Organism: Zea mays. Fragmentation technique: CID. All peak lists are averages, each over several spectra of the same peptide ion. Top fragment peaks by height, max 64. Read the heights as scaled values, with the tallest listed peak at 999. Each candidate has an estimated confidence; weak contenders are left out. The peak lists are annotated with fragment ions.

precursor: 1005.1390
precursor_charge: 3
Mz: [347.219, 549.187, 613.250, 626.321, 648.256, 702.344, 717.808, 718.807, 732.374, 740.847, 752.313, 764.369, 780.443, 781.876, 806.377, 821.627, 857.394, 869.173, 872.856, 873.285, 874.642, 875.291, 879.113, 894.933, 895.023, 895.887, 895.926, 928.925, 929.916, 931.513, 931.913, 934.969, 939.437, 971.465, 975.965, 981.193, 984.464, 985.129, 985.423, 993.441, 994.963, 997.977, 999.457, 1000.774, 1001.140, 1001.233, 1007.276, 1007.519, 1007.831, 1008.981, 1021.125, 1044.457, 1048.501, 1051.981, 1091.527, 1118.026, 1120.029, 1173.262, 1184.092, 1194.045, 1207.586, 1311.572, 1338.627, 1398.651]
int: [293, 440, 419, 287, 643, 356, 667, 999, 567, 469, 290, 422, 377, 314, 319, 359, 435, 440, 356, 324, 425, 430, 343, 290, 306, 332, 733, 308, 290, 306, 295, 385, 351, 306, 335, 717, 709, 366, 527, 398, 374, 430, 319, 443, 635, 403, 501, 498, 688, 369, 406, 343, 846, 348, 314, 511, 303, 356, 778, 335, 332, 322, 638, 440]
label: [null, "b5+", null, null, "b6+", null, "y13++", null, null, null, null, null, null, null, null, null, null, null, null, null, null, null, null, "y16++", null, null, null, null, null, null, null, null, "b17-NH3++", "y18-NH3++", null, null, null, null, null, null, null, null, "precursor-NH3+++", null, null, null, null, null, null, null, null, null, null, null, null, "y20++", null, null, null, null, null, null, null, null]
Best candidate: M[+15.9949]AENSVMFEGILLKPSMVTPGAEC[+57.0215]EEK (good, 85%) or something else (speculative, 15%)
PTMs: oxidation on M1 and carbamidomethylation on C24
Chemical formula: C128H209N31O44S4
Backbone bonds with an ion: 5 of 26
Residues whose order the peaks leave open: M1-S5, F8-I11, L12-K14, P15-K27